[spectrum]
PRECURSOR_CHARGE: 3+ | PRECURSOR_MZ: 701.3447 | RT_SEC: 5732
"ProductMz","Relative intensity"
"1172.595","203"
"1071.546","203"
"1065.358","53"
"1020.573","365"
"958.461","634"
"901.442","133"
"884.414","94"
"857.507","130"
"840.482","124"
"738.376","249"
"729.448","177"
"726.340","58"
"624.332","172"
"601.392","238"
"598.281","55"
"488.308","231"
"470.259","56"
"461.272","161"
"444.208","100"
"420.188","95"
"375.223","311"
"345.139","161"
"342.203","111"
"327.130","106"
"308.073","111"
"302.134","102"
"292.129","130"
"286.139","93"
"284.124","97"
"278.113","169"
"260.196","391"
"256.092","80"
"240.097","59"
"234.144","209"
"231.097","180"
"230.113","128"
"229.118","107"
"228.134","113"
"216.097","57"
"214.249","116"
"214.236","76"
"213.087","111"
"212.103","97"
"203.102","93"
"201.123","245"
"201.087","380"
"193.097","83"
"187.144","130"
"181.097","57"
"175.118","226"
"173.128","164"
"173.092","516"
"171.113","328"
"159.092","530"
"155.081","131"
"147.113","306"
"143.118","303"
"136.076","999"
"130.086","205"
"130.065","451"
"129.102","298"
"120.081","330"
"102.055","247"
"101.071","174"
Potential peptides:
  VADSAATQWTLGYNYNLSK, confident
Modifications: none
Precursor error: +0.3 ppm
Share of listed intensity explained: 46%
Bonds covered: 12 of 18
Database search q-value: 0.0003
Measured neutral mass: 2101.012 Da
Residues whose order the peaks leave open: V1-A2, S4-A5, A6-W9, N16-L17
Assignments: 147.113: y1 +K; 234.144: y2 +S; 461.272: y4 +NL; 624.332: y5 +Y; 738.376: y6 +N; 901.442: y7 +Y; 958.461: y8 +G; 1071.546: y9 +L; 1172.595: y10 +T; 171.113: b2 +VA; 286.139: b3 +D; 444.208: b5 +SA; 129.102: y1-H2O; 130.086: y1-NH3; 884.414: y7-NH3; 598.281: b7-H2O; 726.340: b8-H2O; 143.118: a2; 212.103: int. SAA-H2O; 230.113: int. SAA; 345.139: int. ADSA; 101.071: imm. Q; 136.076: imm. Y; 159.092: imm. W

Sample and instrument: The proteins underwent trypsin digestion. The measurements were made on Q Exactive HF.